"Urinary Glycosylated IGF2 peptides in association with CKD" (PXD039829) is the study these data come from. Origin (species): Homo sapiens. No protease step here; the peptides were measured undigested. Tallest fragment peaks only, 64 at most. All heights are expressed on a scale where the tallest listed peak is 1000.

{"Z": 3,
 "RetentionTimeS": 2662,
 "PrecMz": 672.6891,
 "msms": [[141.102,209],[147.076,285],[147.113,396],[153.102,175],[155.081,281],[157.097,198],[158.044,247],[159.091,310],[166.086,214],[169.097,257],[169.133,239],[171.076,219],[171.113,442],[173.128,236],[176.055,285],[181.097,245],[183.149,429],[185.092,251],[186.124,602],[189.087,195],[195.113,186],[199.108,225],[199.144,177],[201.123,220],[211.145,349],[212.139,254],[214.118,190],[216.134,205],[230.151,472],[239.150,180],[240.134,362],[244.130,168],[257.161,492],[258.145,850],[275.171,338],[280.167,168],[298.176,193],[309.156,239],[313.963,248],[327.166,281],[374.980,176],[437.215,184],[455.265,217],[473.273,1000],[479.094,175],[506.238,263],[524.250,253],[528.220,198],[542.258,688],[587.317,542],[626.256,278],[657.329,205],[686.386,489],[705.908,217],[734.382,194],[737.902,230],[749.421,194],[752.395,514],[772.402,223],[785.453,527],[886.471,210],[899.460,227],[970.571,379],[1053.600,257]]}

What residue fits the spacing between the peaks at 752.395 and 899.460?
A gap of 147.065 fits phenylalanine (F), residue mass 147.068.

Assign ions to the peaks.
147.113 [y1] | 275.171 [y2] | 473.273 [y4] | 587.317 [y5] | 686.386 [y6] | 785.453 [y7] | 970.571 [y9] | 737.902 [y13^2+] | 542.258 [b5] | 752.395 [b7] | 899.460 [b8] | 772.402 [b14^2+] | 257.161 [y2-H2O] | 258.145 [y2-NH3] | 455.265 [y4-H2O] | 1053.600 [y10-CH4SO] | 705.908 [y13-CH4SO^2+] | 437.215 [b4-H2O] | 524.250 [b5-H2O] | 734.382 [b7-H2O] | 657.329 [b12-NH3^2+] | 280.167 [internal-SPL-H2O] | 298.176 [internal-SPL] | 309.156 [internal-PTQ-H2O] | 327.166 [internal-PTQ]

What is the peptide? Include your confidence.
(-17.03)-QNTKSPLFM(+15.99)GKVVNPTQK - confident